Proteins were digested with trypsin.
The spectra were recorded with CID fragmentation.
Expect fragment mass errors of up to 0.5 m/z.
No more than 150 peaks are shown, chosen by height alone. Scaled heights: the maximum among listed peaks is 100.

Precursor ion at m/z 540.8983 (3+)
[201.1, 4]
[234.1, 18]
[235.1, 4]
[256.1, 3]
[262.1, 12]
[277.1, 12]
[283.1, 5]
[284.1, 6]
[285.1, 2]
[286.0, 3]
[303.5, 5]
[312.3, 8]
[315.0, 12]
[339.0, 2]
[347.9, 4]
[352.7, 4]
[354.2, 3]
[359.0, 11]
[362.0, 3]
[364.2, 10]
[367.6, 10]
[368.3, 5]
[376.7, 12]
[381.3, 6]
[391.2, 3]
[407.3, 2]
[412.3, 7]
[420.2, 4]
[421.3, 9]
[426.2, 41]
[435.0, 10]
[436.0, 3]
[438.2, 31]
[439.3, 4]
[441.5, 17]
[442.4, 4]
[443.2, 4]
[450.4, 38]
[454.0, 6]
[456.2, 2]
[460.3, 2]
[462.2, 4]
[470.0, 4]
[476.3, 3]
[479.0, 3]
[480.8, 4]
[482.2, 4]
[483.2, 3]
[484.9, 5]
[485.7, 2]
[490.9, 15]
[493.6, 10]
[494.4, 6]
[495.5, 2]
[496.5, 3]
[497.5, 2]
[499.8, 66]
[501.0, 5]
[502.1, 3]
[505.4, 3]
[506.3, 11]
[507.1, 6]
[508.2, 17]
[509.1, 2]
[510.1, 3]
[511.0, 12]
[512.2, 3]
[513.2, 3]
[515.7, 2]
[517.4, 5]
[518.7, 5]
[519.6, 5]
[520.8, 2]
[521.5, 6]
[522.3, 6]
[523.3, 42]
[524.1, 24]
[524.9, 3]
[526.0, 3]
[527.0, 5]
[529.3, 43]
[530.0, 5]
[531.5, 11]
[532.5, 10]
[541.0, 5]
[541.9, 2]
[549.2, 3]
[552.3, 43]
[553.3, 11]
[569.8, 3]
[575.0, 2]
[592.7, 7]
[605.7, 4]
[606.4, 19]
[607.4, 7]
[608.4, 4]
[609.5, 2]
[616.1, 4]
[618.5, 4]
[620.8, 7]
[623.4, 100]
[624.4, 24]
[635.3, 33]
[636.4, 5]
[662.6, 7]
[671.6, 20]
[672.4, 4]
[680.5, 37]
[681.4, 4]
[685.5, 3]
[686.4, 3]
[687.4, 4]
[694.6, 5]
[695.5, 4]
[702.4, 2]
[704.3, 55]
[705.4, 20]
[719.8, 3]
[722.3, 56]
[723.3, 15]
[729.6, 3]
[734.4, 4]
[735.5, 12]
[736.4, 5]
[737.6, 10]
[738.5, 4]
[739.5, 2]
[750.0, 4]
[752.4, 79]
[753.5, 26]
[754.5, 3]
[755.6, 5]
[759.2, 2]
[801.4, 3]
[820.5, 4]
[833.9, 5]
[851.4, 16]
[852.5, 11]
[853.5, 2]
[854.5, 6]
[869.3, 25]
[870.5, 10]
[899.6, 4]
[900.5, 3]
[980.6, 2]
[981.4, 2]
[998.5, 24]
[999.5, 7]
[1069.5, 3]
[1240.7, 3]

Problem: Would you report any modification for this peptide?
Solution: No, none.

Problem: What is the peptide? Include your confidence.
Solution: NFEDESFEANGFSK
Match probability: 0.99

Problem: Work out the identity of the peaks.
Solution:
m/z 623.4: y(6)
m/z 752.4: y(7)
m/z 499.8: b(8)^2+
m/z 722.3: b(6)
m/z 704.3: b(6)-18
m/z 552.3: y(5)
m/z 426.2: b(7)-18^2+
m/z 450.4: y(8)^2+
m/z 680.5: y(12)^2+
m/z 635.3: b(5)
m/z 438.2: y(4)
m/z 753.5: y(7) isotope
m/z 869.3: b(7)
m/z 998.5: b(8)
m/z 624.4: y(6) isotope
m/z 705.4: b(6)-18 isotope
m/z 606.4: y(6)-17
m/z 234.1: y(2) or a(2)
m/z 851.4: b(7)-18
m/z 723.3: b(6) isotope
m/z 490.9: b(8)-18^2+
m/z 376.7: y(7)^2+
m/z 262.1: b(2)
m/z 553.3: y(5) isotope
m/z 852.5: b(7)-18 isotope
m/z 506.3: b(4)
m/z 493.6: y(9)^2+
m/z 364.2: y(3)-17
m/z 999.5: b(8) isotope
m/z 607.4: y(6)-17 isotope
m/z 381.3: y(3)
m/z 636.4: b(5) isotope
m/z 899.6: y(8)
m/z 439.3: y(4) isotope
m/z 1069.5: b(9)
m/z 900.5: y(8) isotope
m/z 391.2: b(3)

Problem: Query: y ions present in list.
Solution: y3, y4, y5, y6, y7, y8, y9 and y12.

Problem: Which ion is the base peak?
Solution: m/z 623.4 is y(6): the last 6 residues (ANGFSK), charge 1+.

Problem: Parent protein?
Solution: DNA-directed RNA polymerase subunit beta (rpoB, A0A1M5ZRY5, Butyrivibrio fibrisolvens), residues 1238 to 1251.

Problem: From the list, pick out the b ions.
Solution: b2, b3, b4, b5, b6, b7, b8 and b9.